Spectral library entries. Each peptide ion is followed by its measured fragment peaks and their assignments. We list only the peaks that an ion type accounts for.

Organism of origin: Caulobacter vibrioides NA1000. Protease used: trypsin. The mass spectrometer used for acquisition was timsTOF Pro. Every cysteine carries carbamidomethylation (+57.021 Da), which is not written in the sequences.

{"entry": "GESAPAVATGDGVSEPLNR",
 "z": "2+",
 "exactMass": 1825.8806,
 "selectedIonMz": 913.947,
 "masses": [268.166,327.131,327.166,499.298,513.231,594.291,612.297,628.341,665.332,683.329,715.373,766.361,768.402,777.402,777.899,820.911,871.458,1043.513,1144.551,1215.591,1482.756,1826.885],
 "heights": [55,65,26,255,37,35,325,69,65,126,185,42,46,33,60,39,92,75,93,268,771,1000],
 "ann": ["int. PAV","b4-H2O","int. SAPA","y4","b6","b7-H2O","b7","y5","b8-H2O","b8","y6","b9-H2O","y16-H2O 2+","y16 2+","y16 2+ M+1","y17 2+","y8","y10","y11","y12","y15","prec"]}
Probability correct: 99%